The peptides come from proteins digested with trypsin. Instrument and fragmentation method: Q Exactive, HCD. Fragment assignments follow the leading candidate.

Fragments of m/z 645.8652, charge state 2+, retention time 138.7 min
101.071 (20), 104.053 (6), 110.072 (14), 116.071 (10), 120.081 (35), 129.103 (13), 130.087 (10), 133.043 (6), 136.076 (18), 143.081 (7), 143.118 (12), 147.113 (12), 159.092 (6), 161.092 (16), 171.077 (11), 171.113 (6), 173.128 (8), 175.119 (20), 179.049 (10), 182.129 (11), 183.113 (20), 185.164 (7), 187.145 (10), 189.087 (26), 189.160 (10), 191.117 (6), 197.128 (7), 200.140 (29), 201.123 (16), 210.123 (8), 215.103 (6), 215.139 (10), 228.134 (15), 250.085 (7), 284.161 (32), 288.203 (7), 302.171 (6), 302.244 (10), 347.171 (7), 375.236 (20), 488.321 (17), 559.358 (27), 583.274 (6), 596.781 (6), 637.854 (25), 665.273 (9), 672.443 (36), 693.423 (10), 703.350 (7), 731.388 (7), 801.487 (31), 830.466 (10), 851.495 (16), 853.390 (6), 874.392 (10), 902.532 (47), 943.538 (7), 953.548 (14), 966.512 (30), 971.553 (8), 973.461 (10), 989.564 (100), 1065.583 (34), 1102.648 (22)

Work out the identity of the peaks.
[(175.119, "y1"), (288.203, "y2"), (375.236, "y3"), (488.321, "y4"), (559.358, "y5"), (672.443, "y6"), (801.487, "y7"), (902.532, "y8"), (989.564, "y9"), (1102.648, "y10"), (189.087, "b2"), (302.171, "b3"), (971.553, "y9-H2O"), (171.077, "b2-H2O"), (284.161, "b3-H2O"), (161.092, "a2"), (173.128, "int. IS-CO"), (183.113, "int. IS-H2O"), (187.145, "int. TI-CO"), (197.128, "int. TI-H2O"), (201.123, "int. IS"), (215.139, "int. TI")]

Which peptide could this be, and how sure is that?
STISTELALSLR (prob. 99%)